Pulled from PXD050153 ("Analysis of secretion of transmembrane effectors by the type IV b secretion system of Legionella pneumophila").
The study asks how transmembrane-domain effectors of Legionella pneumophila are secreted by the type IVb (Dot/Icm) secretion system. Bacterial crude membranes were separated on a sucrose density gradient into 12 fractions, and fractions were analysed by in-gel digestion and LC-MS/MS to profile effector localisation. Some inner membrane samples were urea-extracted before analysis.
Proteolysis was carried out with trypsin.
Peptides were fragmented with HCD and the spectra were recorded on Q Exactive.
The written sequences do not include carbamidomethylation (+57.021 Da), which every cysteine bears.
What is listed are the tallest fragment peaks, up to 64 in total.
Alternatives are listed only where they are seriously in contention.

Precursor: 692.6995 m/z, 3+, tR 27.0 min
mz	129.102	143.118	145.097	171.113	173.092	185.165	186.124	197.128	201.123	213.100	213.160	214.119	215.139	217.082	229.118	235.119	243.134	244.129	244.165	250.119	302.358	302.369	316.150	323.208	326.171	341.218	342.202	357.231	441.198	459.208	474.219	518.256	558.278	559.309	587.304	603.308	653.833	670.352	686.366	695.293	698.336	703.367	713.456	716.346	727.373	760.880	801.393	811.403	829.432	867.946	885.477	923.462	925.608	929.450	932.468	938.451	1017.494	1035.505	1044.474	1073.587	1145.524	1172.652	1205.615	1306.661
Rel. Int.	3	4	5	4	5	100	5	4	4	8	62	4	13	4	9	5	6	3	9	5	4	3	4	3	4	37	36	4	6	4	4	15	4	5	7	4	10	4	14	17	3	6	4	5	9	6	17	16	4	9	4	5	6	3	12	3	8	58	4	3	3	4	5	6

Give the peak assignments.
129.10,y1-H2O
171.11,y3++
185.17,a2
197.13,IT-H2O internal
201.12,VT internal
213.16,b2
215.14,IT internal
217.08,TD internal
229.12,VE internal
235.12,PH internal
243.13,EI internal
244.17,y2
316.15,TDV internal
323.21,y3-H2O
341.22,y3
342.20,b3
459.21,EITD internal
518.26,y9++
603.31,y11++
653.83,y12++
686.37,y6
695.29,PHN[Deamidated]GCK internal
703.37,y13++
760.88,y14++
801.39,y7
811.40,y15++
867.95,y16++
923.46,y17-H2O++
932.47,y17++
938.45,y8
1035.51,y9
1205.62,y11
1306.66,y12

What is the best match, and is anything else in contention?
IVEITDVTGIPHN[Deamidated]GCKPPK, probability 99%

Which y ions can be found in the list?
y2, y3, y6, y7, y8, y9, y11, y12, y13, y14, y15, y16 and y17.

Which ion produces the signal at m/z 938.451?
m/z 938.451 represents y8, namely the last 8 residues (HNGCKPPK), charge 1+.

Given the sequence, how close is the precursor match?
Using the theoretical m/z of 692.6980, one obtains an error of +2.2 ppm.

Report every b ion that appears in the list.
b2 and b3.